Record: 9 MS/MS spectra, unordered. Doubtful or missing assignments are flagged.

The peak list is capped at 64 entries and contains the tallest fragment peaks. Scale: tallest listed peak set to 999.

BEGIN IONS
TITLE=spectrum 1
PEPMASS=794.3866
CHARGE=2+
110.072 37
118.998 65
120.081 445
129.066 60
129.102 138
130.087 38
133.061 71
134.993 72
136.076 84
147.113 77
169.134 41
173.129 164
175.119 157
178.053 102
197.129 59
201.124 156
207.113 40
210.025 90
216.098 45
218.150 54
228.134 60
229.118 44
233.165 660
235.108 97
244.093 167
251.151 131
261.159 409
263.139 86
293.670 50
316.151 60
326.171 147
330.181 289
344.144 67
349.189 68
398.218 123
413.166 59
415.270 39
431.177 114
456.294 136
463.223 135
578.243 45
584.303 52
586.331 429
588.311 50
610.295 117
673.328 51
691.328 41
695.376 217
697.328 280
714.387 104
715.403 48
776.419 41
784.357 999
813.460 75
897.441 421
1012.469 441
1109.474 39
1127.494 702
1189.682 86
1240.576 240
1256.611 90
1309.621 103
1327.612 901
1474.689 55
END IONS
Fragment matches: 120.081 immonium F, 173.129 SL-CO internal, 175.119 y1, 201.124 SL internal, 207.113 FS-CO internal, 229.118 LD internal, 233.165 a2, 235.108 FS internal, 261.159 b2, 316.151 SLD internal, 330.181 b3-H2O, 344.144 LDD internal, 431.177 SLDD internal, 463.223 y4, 610.295 y5, 691.328 b6, 697.328 y6, 784.357 y7, 897.441 y8, 1012.469 y9, 1109.474 y10-H2O, 1127.494 y10, 1240.576 y11, 1327.612 y12, 1474.689 y13
Possible sequences:
1) IFSLDDISSFNSSR (confidence 99%)
Modified residues: none
Backbone bonds with an ion: 11 of 13
Protein's organism: Saccharomyces cerevisiae
Residues the ladder does not order: N11-S13

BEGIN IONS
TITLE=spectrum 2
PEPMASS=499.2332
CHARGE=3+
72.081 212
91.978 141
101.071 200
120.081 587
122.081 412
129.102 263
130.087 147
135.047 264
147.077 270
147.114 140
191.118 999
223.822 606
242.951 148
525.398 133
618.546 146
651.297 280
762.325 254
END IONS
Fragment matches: 101.071 immonium Q, 129.102 y1-H2O, 130.087 y1-NH3, 147.077 y2-NH3^2, 147.114 y1, 191.118 b3^2
Possible sequences:
1) [Gln->pyro-Glu]-QRLM[Oxidation]NAATEDGYK (confidence 60%)
2) anything else (confidence 40%)

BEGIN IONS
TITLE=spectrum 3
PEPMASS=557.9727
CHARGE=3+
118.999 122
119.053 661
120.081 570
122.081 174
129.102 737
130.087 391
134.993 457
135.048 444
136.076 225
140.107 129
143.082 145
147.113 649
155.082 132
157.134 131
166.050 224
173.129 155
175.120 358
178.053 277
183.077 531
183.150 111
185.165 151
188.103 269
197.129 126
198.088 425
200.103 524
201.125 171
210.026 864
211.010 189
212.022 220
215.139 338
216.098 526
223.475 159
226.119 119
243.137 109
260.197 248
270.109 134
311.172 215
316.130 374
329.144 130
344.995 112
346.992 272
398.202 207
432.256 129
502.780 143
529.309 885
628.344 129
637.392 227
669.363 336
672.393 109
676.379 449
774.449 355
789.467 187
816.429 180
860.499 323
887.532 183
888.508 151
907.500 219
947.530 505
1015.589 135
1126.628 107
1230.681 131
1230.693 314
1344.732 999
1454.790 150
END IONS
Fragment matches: 129.102 y1-H2O, 130.087 y1-NH3, 136.076 immonium Y, 147.113 y1, 183.077 b2-NH3, 200.103 b2, 260.197 y2, 329.144 b3, 637.392 y5, 672.393 y11^2, 774.449 y6, 887.532 y7, 1015.589 y8, 1126.628 y9-NH3, 1230.681 y10, 1454.790 y12-H2O
Possible sequences:
1) AQELSQQLHTYLIK (confidence 99%)
Modified residues: none
Backbone bonds with an ion: 9 of 13
Protein's organism: Saccharomyces cerevisiae
Residues the ladder does not order: A1-Q2, S5-Q6, T10-L12

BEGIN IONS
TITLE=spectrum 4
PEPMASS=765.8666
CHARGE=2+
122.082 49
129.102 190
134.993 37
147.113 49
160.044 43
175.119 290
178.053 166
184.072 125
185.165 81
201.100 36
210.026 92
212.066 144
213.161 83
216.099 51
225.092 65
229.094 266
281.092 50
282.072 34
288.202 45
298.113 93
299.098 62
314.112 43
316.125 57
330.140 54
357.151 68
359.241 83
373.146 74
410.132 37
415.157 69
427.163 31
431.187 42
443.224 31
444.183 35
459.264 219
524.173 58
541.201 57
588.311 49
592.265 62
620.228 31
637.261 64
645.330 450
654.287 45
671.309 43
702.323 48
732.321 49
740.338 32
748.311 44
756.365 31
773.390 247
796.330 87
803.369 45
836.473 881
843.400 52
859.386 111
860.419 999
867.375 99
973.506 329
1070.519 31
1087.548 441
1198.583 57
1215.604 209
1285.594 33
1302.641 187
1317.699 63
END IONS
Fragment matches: 175.119 y1, 201.100 a2, 212.066 b2-NH3, 216.099 SQ internal, 229.094 b2, 288.202 y2, 298.113 b3-H2O, 299.098 b3-NH3, 316.125 b3, 330.140 NSQ internal, 427.163 b4-NH3, 443.224 SQNL internal, 444.183 b4, 459.264 y4, 541.201 b5-NH3, 588.311 y5, 645.330 y6, 654.287 b6-NH3, 671.309 b6, 740.338 b7-H2O, 756.365 y7-NH3, 773.390 y7, 843.400 y8-NH3, 860.419 y8, 973.506 y9, 1070.519 y10-NH3, 1087.548 y10, 1198.583 y11-NH3, 1215.604 y11, 1302.641 y12
Possible sequences:
1) NNSQNLSQGEGNIR (confidence 99%)
Modified residues: none
Backbone bonds with an ion: 11 of 13
Protein's organism: Saccharomyces cerevisiae
Residues the ladder does not order: G11-N12

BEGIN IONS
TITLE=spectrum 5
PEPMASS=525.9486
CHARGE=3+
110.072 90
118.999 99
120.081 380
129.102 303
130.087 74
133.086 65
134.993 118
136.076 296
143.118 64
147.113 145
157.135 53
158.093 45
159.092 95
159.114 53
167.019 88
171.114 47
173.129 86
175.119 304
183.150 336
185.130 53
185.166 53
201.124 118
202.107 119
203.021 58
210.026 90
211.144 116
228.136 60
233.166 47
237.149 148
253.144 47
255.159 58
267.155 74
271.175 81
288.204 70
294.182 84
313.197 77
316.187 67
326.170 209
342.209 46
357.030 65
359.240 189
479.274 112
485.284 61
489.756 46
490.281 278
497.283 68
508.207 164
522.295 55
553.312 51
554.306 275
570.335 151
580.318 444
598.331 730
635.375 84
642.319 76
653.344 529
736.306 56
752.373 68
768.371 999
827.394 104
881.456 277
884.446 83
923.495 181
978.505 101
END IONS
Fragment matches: none
Possible sequences: no reliable match

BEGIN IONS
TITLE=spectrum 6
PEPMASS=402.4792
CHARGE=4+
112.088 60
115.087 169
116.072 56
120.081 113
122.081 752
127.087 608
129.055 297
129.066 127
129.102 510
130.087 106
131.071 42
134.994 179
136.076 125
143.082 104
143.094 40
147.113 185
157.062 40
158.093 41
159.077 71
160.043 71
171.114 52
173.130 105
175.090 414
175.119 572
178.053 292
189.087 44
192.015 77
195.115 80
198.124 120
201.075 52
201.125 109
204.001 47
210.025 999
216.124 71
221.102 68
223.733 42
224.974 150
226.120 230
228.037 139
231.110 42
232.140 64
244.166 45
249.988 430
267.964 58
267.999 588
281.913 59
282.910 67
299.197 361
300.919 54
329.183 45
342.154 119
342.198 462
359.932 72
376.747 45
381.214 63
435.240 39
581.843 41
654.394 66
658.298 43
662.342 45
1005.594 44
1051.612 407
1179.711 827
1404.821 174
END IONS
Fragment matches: 112.088 immonium R-NH3, 158.093 y1-NH3, 175.090 a2, 175.119 y1, 376.747 y6^2, 581.843 y11-NH3^2, 654.394 y12^2, 1051.612 y10, 1179.711 y11, 1404.821 y13
Possible sequences:
1) AMPQKGGNAPRPVKR (confidence 90%)
Modified residues: none
Backbone bonds with an ion: 6 of 14
Protein's organism: Saccharomyces cerevisiae
Residues the ladder does not order: A1-M2, G6-A9, P10-K14

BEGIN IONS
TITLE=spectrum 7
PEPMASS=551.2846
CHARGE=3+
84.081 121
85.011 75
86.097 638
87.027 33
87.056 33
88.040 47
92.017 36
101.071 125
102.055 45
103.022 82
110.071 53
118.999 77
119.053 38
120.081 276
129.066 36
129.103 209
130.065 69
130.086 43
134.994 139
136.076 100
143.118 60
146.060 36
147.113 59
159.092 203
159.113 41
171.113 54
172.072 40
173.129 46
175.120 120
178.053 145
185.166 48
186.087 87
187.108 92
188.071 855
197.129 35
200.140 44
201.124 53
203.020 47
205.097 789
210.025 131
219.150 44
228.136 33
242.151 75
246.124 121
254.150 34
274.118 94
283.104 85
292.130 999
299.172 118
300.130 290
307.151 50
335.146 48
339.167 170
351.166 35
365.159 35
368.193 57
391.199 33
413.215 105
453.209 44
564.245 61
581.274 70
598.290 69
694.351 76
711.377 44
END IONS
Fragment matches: 88.040 immonium D, 102.055 immonium E, 143.118 a2, 171.113 b2, 175.120 y1, 242.151 b3
Possible sequences:
1) VAAVAAPPVDDDEARR (confidence 60%)
2) anything else (confidence 40%)

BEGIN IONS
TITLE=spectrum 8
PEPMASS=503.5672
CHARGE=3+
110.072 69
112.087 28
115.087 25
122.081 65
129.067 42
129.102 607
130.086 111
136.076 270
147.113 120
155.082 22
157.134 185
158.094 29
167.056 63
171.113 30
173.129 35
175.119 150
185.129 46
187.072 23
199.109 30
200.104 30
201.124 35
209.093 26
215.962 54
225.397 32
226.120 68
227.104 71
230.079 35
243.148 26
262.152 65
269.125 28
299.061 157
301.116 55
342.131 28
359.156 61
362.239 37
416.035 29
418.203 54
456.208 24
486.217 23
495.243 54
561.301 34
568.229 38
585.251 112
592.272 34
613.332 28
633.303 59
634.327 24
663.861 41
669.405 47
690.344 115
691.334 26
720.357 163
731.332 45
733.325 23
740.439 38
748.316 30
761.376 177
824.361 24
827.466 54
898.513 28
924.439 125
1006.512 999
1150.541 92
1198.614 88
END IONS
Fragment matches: 112.087 immonium R-NH3, 129.102 y1-H2O, 130.086 y1-NH3, 136.076 immonium Y, 147.113 y1, 226.120 b2-H2O, 227.104 b2-NH3, 342.131 b3-NH3, 359.156 b3, 456.208 b4, 561.301 y4, 568.229 b5-NH3, 585.251 b5, 690.344 y5, 748.316 b6, 761.376 y6, 924.439 y7, 1150.541 y9
Possible sequences:
1) KDDPEYAEEREK (confidence 99%)
Modified residues: none
Backbone bonds with an ion: 7 of 11
Protein's organism: Saccharomyces cerevisiae
Residues the ladder does not order: K1-D3, E9-E11

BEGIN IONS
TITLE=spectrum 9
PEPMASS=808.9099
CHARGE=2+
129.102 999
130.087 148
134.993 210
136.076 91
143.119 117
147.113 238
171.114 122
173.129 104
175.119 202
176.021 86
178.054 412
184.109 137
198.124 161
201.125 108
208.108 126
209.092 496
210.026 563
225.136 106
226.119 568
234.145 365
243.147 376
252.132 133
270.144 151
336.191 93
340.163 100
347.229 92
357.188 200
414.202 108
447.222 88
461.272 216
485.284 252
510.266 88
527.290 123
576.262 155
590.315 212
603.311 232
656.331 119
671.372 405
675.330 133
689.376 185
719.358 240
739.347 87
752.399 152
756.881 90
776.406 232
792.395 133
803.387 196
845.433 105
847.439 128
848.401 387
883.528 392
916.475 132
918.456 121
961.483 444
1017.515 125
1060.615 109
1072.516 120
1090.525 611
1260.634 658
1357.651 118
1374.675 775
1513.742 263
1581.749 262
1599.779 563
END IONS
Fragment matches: 129.102 y1-H2O, 130.087 y1-NH3, 143.119 GL-CO internal, 147.113 y1, 171.114 GL internal, 173.129 LS-CO internal, 201.125 LS internal, 225.136 b2-H2O, 226.119 b2-NH3, 234.145 y2, 243.147 b2, 340.163 b3-NH3, 347.229 y3, 357.188 b3, 414.202 NGLE internal, 461.272 y4, 510.266 b5-NH3, 527.290 b5, 590.315 y5, 656.331 b6, 719.358 y6, 752.399 b7-NH3, 848.401 y7, 961.483 y8, 1072.516 y9-H2O, 1090.525 y9, 1260.634 y11, 1357.651 y12-NH3, 1374.675 y12
Possible sequences:
1) NKNGLEIEEENLSK (confidence 99%)
Modified residues: none
Backbone bonds with an ion: 11 of 13
Protein's organism: Saccharomyces cerevisiae
Residues the ladder does not order: N1-K2, G4-L5

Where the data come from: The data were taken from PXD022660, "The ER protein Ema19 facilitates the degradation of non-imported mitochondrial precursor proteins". Species listed for the study: Chlamydomonas reinhardtii and Saccharomyces cerevisiae. Digested with trypsin. Instrument of acquisition: Q Exactive HF. The peak lists were processed by MaxQuant, which moves fragments of known charge to their 1+ m/z.